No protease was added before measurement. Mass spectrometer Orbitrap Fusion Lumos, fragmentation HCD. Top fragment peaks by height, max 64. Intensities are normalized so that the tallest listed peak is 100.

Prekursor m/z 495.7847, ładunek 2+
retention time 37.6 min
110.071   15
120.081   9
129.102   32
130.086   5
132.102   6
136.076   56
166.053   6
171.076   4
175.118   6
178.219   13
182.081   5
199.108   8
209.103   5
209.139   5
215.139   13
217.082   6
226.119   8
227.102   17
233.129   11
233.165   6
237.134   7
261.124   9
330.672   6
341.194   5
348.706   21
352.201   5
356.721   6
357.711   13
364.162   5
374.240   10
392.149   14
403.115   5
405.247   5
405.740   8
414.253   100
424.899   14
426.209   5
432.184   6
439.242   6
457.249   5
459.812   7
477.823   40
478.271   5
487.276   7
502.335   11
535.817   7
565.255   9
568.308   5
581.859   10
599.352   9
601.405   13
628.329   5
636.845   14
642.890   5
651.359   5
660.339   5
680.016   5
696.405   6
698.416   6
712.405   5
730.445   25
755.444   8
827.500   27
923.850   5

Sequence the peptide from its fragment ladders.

Charge 2+ and m/z 495.7847 put the neutral mass of the precursor at 989.555 Da.

y series (read from the C-terminus; start 19.018, water plus a proton):
y1 132.102: +113.084 = L/I
y3 374.240: +242.138 = a gap, perhaps E + L/I, or K + N
y4 502.335: +128.095 = K
y5 601.405: +99.070 = V
y6 730.445: +129.040 = E
y7 827.500: +97.055 = P
From the last y ion up to MH+: 163.06 = Y

Combined: YPEVK[gap 242.138]L. These steps give only the mass of each gap. Leu and Ile weigh the same, so both are written L.

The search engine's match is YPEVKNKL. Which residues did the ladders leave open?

242.138 Da is NK, whose residues add up to 242.138.
Calculated mass 989.555 Da; observed 989.555 Da.

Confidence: 0.99
Peak assignments:
- 132.102: y1
- 136.076: imm(Y)
- 199.108: int. PE-CO
- 227.102: int. PE
- 233.129: a2
- 261.124: b2
- 356.721: y6-H2O(2+)
- 374.240: y3
- 405.247: y7-H2O(2+)
- 405.740: y7-NH3(2+)
- 414.253: y7(2+)
- 487.276: precursor-NH3(2+)
- 502.335: y4
- 568.308: int. PEVKN
- 601.405: y5
- 696.405: int. PEVKNK
- 730.445: y6
- 827.500: y7